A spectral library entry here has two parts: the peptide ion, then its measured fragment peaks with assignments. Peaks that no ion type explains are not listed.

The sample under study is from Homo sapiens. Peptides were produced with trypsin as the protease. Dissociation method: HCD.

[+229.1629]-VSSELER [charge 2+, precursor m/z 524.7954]
230.170 | 100 "intact tag"
304.162 | 59 "y2"
175.119 | 51 "y1"
329.239 | 38 "b1"
503.302 | 35 "b3"
301.243 | 17 "a1"
416.272 | 15 "b2"
485.292 | 13 "b3-H2O"
158.092 | 13 "y1-NH3"
475.309 | 7 "a3"
112.087 | 7 "R-NH3 immonium"
515.791 | 6 "p-H2O++"
287.136 | 6 "y2-NH3"
Match probability: 0.95

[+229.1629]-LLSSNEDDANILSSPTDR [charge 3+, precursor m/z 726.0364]
175.119 | 100 "y1"
775.395 | 68 "y7"
662.311 | 63 "y6"
230.170 | 49 "intact tag"
456.339 | 39 "b2"
543.371 | 38 "b3"
744.446 | 32 "b5"
343.254 | 26 "b1"
1104.547 | 23 "b8 13C"
1103.543 | 22 "b8"
488.247 | 21 "y4"
630.403 | 21 "b4"
575.278 | 19 "y5"
158.093 | 17 "y1-NH3"
471.220 | 16 "y4-NH3"
988.516 | 13 "b7"
873.488 | 12 "b6"
888.478 | 12 "y8"
1288.623 | 11 "b10"
1175.583 | 11 "b9 13C"
612.393 | 11 "b4-H2O"
1174.584 | 10 "b9"
Match probability: 0.99

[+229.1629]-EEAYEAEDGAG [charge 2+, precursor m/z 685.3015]
851.398 | 100 "b5"
559.293 | 85 "b3"
722.356 | 74 "b4"
136.076 | 38 "Y immonium"
922.435 | 38 "b6"
488.255 | 30 "b2"
823.403 | 19 "a5"
694.360 | 16 "a4"
173.056 | 15 "int DG"
201.087 | 15 "int EA"
227.066 | 15 "int ED-H2O"
147.076 | 10 "y2"
531.298 | 9 "a3"
359.213 | 9 "b1"
244.093 | 8 "int DGA"
173.092 | 8 "int EA-CO"
293.113 | 8 "int YE"
230.170 | 8 "intact tag"
284.088 | 7 "int EDG-H2O"
316.114 | 7 "int AED"
1166.503 | 6 "b8"
1051.483 | 6 "b7"
183.077 | 5 "int EA-H2O"
460.260 | 5 "a2"
245.077 | 5 "int ED"
904.428 | 5 "b6-H2O"
145.061 | 4 "int DG-CO"
302.098 | 3 "int EDG"
331.218 | 3 "a1"
1223.525 | 3 "b9"
541.285 | 3 "b3-H2O"
704.345 | 2 "b4-H2O"
298.104 | 2 "int AED-H2O"
1023.480 | 2 "a7"
217.082 | 2 "int ED-CO"
1033.472 | 1 "b7-H2O"
Match probability: 0.99

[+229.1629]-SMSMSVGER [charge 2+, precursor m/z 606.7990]
175.119 | 100 "y1"
753.348 | 77 "b5"
230.170 | 69 "intact tag"
666.316 | 44 "b4"
535.275 | 34 "b3"
158.092 | 31 "y1-NH3"
317.202 | 25 "b1"
909.437 | 24 "b7"
344.157 | 23 "y3-NH3"
896.396 | 22 "y8"
735.337 | 22 "b5-H2O"
448.243 | 18 "b2"
765.356 | 16 "y7"
725.353 | 16 "a5"
852.416 | 15 "b6"
289.207 | 14 "a1"
187.071 | 14 "int GE"
112.087 | 14 "R-NH3 immonium"
597.794 | 13 "p-H2O++"
824.421 | 12 "a6"
638.321 | 12 "a4"
547.285 | 9 "y5"
159.076 | 8 "int GE-CO"
361.183 | 8 "y3"
460.251 | 8 "y4"
834.405 | 8 "b6-H2O"
678.325 | 7 "y6"
507.280 | 7 "a3"
443.226 | 7 "y4-NH3"
420.248 | 7 "a2"
287.135 | 7 "y2-NH3"
288.101 | 7 "int SMS-H2O"
306.112 | 6 "int SMS"
517.266 | 6 "b3-H2O"
219.080 | 5 "int MS"
304.161 | 4 "y2"
Match probability: 0.99